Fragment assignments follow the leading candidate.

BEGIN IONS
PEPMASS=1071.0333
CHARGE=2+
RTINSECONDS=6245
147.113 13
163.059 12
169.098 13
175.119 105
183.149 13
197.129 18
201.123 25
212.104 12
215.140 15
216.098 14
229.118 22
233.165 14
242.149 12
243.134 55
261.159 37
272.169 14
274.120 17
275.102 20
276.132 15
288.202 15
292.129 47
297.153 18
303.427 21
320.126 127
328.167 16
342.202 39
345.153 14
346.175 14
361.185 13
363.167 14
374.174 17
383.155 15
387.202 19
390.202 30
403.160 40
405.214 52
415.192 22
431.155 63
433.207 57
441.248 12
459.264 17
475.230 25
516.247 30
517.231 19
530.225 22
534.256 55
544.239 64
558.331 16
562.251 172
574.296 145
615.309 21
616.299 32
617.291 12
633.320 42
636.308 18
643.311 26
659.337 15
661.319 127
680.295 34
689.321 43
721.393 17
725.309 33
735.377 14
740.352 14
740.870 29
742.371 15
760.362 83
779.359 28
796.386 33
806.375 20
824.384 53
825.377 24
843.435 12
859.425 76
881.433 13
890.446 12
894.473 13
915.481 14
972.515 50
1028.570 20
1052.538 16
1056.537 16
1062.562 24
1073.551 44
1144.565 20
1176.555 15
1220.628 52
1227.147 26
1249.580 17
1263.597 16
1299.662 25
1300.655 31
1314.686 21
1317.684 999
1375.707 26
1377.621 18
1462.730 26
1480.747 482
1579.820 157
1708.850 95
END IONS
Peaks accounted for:
y1 175.119
internal TL-H2O 197.129
internal EV-CO 201.123
internal TL 215.140
internal EV 229.118
internal FL-CO 233.165
internal LE 243.134
internal FL 261.159
a3 292.129
b3 320.126
internal PFT-H2O 328.167
internal LEV 342.202
internal PFT 346.175
y3 361.185
internal FLE 390.202
a4 405.214
b4-H2O 415.192
b4 433.207
internal PFTL 459.264
y4 475.230
a5 534.256
b5-H2O 544.239
internal PFTLV 558.331
b5 562.251
y5 574.296
b6-H2O 643.311
y12(2+) 659.337
b6 661.319
y6 689.321
y13(2+) 740.870
y7 760.362
a7 796.386
b7-H2O 806.375
b7 824.384
y8 859.425
y9 972.515
y10-NH3 1056.537
y10 1073.551
y11 1220.628
y12-H2O 1299.662
y12-NH3 1300.655
y12 1317.684
y13-H2O 1462.730
y13 1480.747
y14 1579.820
y15 1708.850
Likeliest peptide: N[Deamidated]GFLEVYPFTLVADVNADR (prob. 98%)
Modifications: deamidation on N1 | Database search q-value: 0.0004 | Source protein: Gamma-interferon-inducible protein 16 (IFI16, Q16666) | Organism: Homo sapiens | Neutral mass: 2140.052 Da | Residues whose order the peaks leave open: N1-F3, A17-D18

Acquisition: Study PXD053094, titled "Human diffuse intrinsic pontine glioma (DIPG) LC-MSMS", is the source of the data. Sample species: Homo sapiens. The proteins had been digested by trypsin. Spectra were acquired by HCD fragmentation; the instrument was Q Exactive HF.